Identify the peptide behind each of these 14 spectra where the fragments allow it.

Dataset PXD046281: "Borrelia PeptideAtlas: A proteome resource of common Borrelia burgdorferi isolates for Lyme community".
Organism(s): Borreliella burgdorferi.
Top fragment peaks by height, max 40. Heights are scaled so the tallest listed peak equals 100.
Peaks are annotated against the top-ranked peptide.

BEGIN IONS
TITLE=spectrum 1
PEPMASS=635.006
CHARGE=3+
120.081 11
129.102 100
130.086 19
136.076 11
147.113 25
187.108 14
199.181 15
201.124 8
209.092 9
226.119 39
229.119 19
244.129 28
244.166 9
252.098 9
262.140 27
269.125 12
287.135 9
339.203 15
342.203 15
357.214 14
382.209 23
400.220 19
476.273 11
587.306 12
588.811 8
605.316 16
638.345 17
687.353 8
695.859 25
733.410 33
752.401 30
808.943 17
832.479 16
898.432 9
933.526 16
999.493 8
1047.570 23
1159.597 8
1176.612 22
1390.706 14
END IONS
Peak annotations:
147.113  y1+ +K
262.140  y2+ +D
476.273  y4+ +TL
605.316  y5+ +E
733.410  y6+ +K
832.479  y7+ +V
933.526  y8+ +T
1047.570  y9+ +N
1176.612  y10+ +E
588.811  y10++
638.345  y11++ +V
1390.706  y12+ +D
695.859  y12++
752.401  y13++ +I
808.943  y14++ +L
129.102  y1-H2O+
130.086  y1-NH3+
244.129  y2-H2O+
357.214  y3-H2O+
587.306  y5-H2O+
1159.597  y10-NH3+
201.124  int. TV
229.119  int. ID
342.203  int. LID
Candidates, best first: {"[Acetyl]-DKLIDVENTVKETLDK isolated at M+1": "almost certain"}
Modified residues: acetylation on the N-terminus; Share of listed intensity explained: 71%

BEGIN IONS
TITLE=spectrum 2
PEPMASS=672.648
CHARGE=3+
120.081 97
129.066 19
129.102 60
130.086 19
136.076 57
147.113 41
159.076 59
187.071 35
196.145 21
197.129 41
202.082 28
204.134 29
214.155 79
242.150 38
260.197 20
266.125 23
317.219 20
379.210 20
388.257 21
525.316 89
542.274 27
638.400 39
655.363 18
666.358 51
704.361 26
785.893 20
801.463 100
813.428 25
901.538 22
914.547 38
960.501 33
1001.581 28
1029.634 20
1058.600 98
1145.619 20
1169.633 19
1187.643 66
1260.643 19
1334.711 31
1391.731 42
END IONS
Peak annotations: none
Candidates, best first: unknown

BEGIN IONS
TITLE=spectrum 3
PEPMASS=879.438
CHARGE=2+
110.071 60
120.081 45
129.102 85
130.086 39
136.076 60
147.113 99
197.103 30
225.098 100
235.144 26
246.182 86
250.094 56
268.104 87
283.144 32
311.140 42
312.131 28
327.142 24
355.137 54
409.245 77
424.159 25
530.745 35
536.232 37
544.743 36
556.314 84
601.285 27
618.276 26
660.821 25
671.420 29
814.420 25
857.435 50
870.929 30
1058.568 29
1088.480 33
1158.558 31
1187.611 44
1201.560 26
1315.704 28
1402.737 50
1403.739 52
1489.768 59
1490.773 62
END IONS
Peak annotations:
147.113  y1+ +K
246.182  y2+ +V
409.245  y3+ +Y
556.314  y4+ +F
1058.568  y8+
1187.611  y9+ +E
1315.704  y10+ +K
1402.737  y11+ +S
1489.768  y12+ +S
129.102  y1-H2O+
130.086  y1-NH3+
197.103  int. HS-CO
225.098  int. HS
283.144  int. FY-CO
311.140  int. FY
312.131  int. HSS
110.071  imm(H)
120.081  imm(F)
136.076  imm(Y)
1403.739  y11+ M+1
1490.773  y12+ M+1
Candidates, best first: {"[Acetyl]-SHSSKEQNFIFYVK isolated at M+2": "highly likely"}
Modified residues: acetylation on the N-terminus; Share of listed intensity explained: 64%

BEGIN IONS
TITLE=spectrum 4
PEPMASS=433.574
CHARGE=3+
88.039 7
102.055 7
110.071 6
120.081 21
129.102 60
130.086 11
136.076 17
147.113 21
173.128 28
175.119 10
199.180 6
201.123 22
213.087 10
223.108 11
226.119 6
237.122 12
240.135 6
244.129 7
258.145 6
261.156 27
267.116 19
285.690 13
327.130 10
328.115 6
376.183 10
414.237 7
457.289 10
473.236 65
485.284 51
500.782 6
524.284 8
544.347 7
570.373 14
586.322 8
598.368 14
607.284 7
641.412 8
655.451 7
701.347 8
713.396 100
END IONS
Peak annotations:
147.113  y1+ +K
261.156  y2+ +N
376.183  y3+ +N[Deamidated]
473.236  y4+ +P
237.122  y4++
586.322  y5+ +L
701.347  y6+ +D
485.284  b5+
598.368  b6+ +I
713.396  b7+ +D
129.102  y1-H2O+
130.086  y1-NH3+
244.129  y2-NH3+
457.289  a5+
570.373  a6+
173.128  int. IS-CO
201.123  int. IS
213.087  int. PN[Deamidated]
240.135  int. ISG-H2O
258.145  int. ISG
327.130  int. PN[Deamidated]N
88.039  imm(D)
Candidates, best first: {"ARISGIDLPN[Deamidated]NK": "highly likely"}
Modified residues: deamidation on N10; Share of listed intensity explained: 75%

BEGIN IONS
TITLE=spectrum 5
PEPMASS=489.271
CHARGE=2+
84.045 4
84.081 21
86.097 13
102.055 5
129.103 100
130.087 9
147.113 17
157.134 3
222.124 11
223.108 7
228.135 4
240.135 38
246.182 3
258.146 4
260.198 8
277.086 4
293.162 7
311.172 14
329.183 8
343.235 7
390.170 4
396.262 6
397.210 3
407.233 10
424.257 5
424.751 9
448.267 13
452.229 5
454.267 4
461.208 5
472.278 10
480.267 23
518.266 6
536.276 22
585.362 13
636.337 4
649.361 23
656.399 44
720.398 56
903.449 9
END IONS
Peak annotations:
147.113  y1+ +K
260.198  y2+ +L
407.233  y3+ +M[Oxidation]
536.276  y4+ +E
649.361  y5+ +I
720.398  y6+ +A
424.751  y7++ +K
258.146  b2+ +EK
329.183  b3+ +A
129.103  y1-H2O+
130.087  y1-NH3+
343.235  y3-CH4SO+
472.278  y4-CH4SO+
518.266  y4-H2O+
585.362  y5-CH4SO+
656.399  y6-CH4SO+
240.135  b2-H2O+
311.172  b3-H2O+
424.257  b4-H2O+
102.055  a1+
480.267  prec-H2O++
277.086  int. EM[Oxidation]
390.170  int. IEM[Oxidation]
461.208  int. AIEM[Oxidation]
84.045  imm(E-H2O)
84.081  imm(K-NH3)
86.097  imm(L/I)
Candidates, best first: {"EKAIEM[Oxidation]LK": "almost certain"}
Modified residues: oxidation on M6; Share of listed intensity explained: 86%

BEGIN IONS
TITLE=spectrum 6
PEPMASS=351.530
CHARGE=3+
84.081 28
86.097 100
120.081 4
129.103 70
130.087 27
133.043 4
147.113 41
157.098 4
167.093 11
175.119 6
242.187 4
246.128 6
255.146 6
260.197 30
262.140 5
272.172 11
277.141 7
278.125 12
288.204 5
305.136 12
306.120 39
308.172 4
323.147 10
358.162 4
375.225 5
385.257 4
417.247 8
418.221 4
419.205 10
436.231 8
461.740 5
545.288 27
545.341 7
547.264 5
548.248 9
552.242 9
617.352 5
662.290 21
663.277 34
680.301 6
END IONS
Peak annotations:
147.113  y1+ +K
260.197  y2+ +I
617.352  y5+ +DEI
308.172  b2+ +[Acetyl]-KH
436.231  b3+ +Q
680.301  b5+ +DE
129.103  y1-H2O+
130.087  y1-NH3+
242.187  y2-H2O+
418.221  b3-H2O+
419.205  b3-NH3+
662.290  b5-H2O+
663.277  b5-NH3+
358.162  int. DEI
84.081  imm(K-NH3)
86.097  imm(L/I)
Candidates, best first: {"[Acetyl]-KHQDEIIK": "almost certain"}
Modified residues: acetylation on the N-terminus; Share of listed intensity explained: 64%

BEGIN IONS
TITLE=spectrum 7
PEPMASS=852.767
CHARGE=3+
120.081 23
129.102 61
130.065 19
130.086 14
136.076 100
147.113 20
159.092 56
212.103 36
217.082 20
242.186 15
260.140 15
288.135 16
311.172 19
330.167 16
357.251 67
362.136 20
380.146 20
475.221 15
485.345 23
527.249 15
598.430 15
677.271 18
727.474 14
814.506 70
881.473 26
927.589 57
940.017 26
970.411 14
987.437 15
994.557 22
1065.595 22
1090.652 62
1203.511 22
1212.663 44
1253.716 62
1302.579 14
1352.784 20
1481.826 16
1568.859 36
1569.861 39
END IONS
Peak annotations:
147.113  y1+ +K
357.251  y3+ +PI
485.345  y4+ +K
598.430  y5+ +L
727.474  y6+ +E
814.506  y7+ +S
927.589  y8+ +L
1090.652  y9+ +Y
1253.716  y10+ +Y
1352.784  y11+ +V
1481.826  y12+ +E
1568.859  y13+ +S
940.017  y16++ +PNV
677.271  b5+
987.437  b8+ +PNV
1203.511  b10+ +SE
1302.579  b11+ +V
129.102  y1-H2O+
130.086  y1-NH3+
242.186  y2-H2O+
970.411  b8-NH3+
212.103  int. NP
217.082  int. SE
311.172  int. PNV
330.167  int. LSE
527.249  int. YYLS
136.076  imm(Y)
159.092  imm(W)
1569.861  y13+ M+1
Candidates, best first: {"W[Oxidation]TGW[Oxidation]NPNVSEVYYLSELKPIK isolated at M+1": "almost certain"}
Modified residues: oxidation on W1 and oxidation on W4; Share of listed intensity explained: 80%

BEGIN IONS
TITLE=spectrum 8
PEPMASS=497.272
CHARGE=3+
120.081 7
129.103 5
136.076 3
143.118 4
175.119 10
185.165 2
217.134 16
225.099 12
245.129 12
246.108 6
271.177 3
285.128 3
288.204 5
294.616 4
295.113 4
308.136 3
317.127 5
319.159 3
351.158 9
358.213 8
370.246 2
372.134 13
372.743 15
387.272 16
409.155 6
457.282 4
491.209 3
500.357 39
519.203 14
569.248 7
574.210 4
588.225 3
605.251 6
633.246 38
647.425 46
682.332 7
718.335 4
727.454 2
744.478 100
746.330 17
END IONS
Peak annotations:
175.119  y1+ +R
288.204  y2+ +I
387.272  y3+ +V
500.357  y4+ +I
647.425  y5+ +F
744.478  y6+ +P
372.743  y6++
225.099  b2+ +SH
372.134  b3+ +M[Oxidation]
519.203  b4+ +F
633.246  b5+ +N
317.127  b5++
746.330  b6+ +I
271.177  y2-NH3+
370.246  y3-NH3+
727.454  y6-NH3+
308.136  b3-CH4SO+
569.248  b5-CH4SO+
682.332  b6-CH4SO+
491.209  a4+
605.251  a5+
718.335  a6+
217.134  int. PF-CO
245.129  int. PF
295.113  int. M[Oxidation]F
358.213  int. IPF
409.155  int. M[Oxidation]FN
457.282  int. PFIV
120.081  imm(F)
Candidates, best first: {"SHM[Oxidation]FNIPFIVIR": "almost certain"}
Modified residues: oxidation on M3; Share of listed intensity explained: 90%

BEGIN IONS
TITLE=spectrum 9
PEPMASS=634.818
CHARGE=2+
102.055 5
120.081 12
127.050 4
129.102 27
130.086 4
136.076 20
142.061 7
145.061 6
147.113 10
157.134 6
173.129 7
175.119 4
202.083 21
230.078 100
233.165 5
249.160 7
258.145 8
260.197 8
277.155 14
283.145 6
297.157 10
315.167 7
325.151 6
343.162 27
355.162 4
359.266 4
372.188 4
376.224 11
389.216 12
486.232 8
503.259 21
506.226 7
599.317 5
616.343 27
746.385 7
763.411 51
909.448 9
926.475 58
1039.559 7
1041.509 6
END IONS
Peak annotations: none
Candidates, best first: none found

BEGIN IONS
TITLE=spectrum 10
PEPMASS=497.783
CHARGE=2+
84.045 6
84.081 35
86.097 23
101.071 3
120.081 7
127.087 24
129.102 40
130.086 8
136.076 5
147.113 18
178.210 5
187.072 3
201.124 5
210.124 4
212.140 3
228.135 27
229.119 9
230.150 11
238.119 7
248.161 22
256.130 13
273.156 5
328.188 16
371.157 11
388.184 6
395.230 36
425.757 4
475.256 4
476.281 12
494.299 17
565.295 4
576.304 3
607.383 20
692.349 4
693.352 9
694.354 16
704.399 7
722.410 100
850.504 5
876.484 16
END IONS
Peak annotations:
147.113  y1+ +K
248.161  y2+ +T
395.230  y3+ +F
494.299  y4+ +V
607.383  y5+ +L
722.410  y6+ +D
850.504  y7+ +K
425.757  y7++
129.102  y1-H2O+
130.086  y1-NH3+
230.150  y2-H2O+
476.281  y4-H2O+
704.399  y6-H2O+
201.124  int. DL-CO
229.119  int. DL
328.188  int. DLV
475.256  int. DLVF
84.081  imm(K-NH3)
86.097  imm(L/I)
120.081  imm(F)
Candidates, best first: {"[Acetyl]-TKDLVFTK isolated at M+1": "highly likely"}
Modified residues: acetylation on the N-terminus; Share of listed intensity explained: 70%

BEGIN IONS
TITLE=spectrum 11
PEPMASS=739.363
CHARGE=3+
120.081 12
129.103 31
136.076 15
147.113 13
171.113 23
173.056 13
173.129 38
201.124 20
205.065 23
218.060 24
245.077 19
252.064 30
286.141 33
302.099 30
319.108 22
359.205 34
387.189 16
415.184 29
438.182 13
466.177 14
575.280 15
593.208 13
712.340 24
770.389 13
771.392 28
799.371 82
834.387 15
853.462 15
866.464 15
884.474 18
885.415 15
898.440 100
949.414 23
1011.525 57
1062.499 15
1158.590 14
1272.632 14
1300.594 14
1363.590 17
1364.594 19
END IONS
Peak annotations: none
Candidates, best first: unknown

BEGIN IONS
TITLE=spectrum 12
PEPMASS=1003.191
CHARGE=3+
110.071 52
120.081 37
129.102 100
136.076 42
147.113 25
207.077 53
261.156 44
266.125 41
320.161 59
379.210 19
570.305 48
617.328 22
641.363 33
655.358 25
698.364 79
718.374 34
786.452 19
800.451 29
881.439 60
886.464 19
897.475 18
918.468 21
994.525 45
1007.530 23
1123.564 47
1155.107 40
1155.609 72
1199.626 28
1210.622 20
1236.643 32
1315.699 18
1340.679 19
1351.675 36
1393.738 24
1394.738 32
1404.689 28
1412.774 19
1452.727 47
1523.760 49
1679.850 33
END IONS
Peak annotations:
147.113  y1+ +K
261.156  y2+ +N
617.328  y5+ +NEL
718.374  y6+ +T
881.439  y7+ +Y
994.525  y8+ +I
1123.564  y9+ +E
1236.643  y10+ +I
1351.675  y11+ +D
1452.727  y12+ +T
1523.760  y13+ +A
1679.850  y15+ +GV
1155.107  y21++
129.102  y1-H2O+
1210.622  y22-H2O++
655.358  b11-H2O++
110.071  imm(H)
120.081  imm(F)
136.076  imm(Y)
1155.609  y21++ M+1
Candidates, best first: {"[Acetyl]-YLLHQ[Deamidated]PLSGFKGVATDIEIYTNELNK isolated at M+1": "highly likely"}
Modified residues: acetylation on the N-terminus and deamidation on Q5; Share of listed intensity explained: 58%

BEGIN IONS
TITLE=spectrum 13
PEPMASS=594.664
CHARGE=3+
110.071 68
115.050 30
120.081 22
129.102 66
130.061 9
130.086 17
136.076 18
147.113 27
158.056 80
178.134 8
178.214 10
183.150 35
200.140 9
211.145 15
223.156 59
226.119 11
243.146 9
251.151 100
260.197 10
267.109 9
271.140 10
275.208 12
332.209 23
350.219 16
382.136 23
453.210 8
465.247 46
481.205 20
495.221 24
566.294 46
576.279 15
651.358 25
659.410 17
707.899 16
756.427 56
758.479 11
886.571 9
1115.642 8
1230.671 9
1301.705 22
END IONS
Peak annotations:
147.113  y1+ +K
275.208  y2+ +K
659.410  y6+
758.479  y7+ +V
886.571  y8+ +K
1115.642  y10+ +ND
1230.671  y11+ +D
1301.705  y12+ +A
651.358  y12++
707.899  y13++ +I
756.427  y14++ +P
129.102  y1-H2O+
130.086  y1-NH3+
Candidates, best first: {"[Acetyl]-NIPIADNDKVAAELKK isolated at M+1": "more likely than not", "[Acetyl]-N[Deamidated]IPIADNDKVAAELKK": "less likely"}
Deamidation and a 13C precursor both add about 1 Da.

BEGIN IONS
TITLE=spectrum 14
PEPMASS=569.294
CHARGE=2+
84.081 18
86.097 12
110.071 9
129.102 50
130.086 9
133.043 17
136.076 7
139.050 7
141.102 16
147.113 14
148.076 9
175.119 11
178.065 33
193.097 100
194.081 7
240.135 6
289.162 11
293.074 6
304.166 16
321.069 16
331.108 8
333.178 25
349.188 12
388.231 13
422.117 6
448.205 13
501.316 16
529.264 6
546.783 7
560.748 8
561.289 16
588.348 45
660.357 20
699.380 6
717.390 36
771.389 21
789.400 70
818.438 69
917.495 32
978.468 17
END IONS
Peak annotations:
147.113  y1+ +K
333.178  y3+ +N[Deamidated]A
448.205  y4+ +N[Deamidated]
561.289  y5+ +I
717.390  y6+ +R
289.162  b4++
129.102  y1-H2O+
130.086  y1-NH3+
84.081  imm(K-NH3)
86.097  imm(L/I)
136.076  imm(Y)
Candidates, best first: {"YKERIN[Deamidated]N[Deamidated]AK": "highly likely"}
Modified residues: deamidation on N6 and deamidation on N7; Share of listed intensity explained: 26%